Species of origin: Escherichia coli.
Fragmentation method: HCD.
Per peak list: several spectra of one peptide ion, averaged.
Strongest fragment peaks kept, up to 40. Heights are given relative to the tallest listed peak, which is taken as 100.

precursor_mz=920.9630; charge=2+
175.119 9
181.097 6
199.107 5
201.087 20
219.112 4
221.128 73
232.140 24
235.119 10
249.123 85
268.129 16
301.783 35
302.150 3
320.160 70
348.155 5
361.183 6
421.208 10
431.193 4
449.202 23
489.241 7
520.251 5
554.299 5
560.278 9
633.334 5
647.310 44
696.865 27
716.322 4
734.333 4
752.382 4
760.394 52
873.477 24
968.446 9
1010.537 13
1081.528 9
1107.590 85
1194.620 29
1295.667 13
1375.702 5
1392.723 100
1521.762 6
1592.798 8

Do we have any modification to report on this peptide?
No.

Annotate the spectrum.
[(175.12, "y1"), (232.14, "y2"), (361.18, "y3"), (489.24, "y4"), (560.28, "y5"), (760.39, "y7"), (873.48, "y8"), (1010.54, "y9"), (1107.59, "y10"), (554.30, "y10(2+)"), (1295.67, "y12"), (1392.72, "y13"), (696.87, "y13(2+)"), (1521.76, "y14"), (1592.80, "y15"), (249.12, "b2"), (320.16, "b3"), (449.20, "b4"), (734.33, "b7"), (968.45, "b9"), (1081.53, "b10"), (1194.62, "b11"), (1375.70, "y13-NH3"), (752.38, "y14-H2O(2+)"), (302.15, "b3-H2O"), (431.19, "b4-H2O"), (716.32, "b7-H2O"), (221.13, "a2"), (421.21, "a4"), (181.10, "internal PT-H2O"), (199.11, "internal PT"), (201.09, "internal AE"), (219.11, "internal FA"), (235.12, "internal PH"), (348.16, "internal FAE"), (520.25, "internal PTSPH"), (633.33, "internal PTSPHI")]

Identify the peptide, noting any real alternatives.
#1 TFAEPTSPHIISAQEGR (0.99)

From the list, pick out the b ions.
b2, b3, b4, b7, b9, b10 and b11.